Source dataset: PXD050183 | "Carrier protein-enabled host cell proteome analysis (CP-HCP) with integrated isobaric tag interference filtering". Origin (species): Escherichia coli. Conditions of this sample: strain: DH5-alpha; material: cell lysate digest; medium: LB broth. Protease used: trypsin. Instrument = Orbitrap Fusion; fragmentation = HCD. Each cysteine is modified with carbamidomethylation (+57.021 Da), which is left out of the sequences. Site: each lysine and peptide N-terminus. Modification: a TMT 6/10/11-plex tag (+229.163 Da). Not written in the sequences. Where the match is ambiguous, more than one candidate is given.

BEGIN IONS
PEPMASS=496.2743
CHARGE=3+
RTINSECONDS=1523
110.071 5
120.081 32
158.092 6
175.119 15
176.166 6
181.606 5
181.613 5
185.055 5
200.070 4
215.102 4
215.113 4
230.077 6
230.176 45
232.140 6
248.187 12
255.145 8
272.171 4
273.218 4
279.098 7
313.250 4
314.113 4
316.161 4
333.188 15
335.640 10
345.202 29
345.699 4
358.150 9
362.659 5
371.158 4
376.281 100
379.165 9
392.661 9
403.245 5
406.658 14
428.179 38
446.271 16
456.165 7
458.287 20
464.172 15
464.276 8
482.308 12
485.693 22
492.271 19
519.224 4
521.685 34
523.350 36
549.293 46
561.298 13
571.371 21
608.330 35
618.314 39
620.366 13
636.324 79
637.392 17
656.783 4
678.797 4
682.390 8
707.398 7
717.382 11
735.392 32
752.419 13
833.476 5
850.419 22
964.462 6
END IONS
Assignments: 376.281: y1 +K, 523.350: y2 +F, 637.392: y3 +N, 752.419: y4 +D, 345.202: b1 +D, 492.271: b2 +F, 549.293: b3 +G, 636.324: b4 +S, 735.392: b5 +V, 850.419: b6 +D, 964.462: b7 +N, 620.366: y3-NH3, 833.476: y5-H2O, 618.314: b4-H2O, 717.382: b5-H2O, 464.276: a2, 608.330: a4, 707.398: a5, 215.102: internal VD, 230.077: internal DN, 120.081: imm(F)
Assignment: DFGSVDNFK - 99%
Modifications: only the fixed ones
Elemental formula: C62[13C]8H105N13[15N]2O20
Monoisotopic mass: 1485.7869 Da
Intensity explained: 55%
Bonds covered: 8 of 8
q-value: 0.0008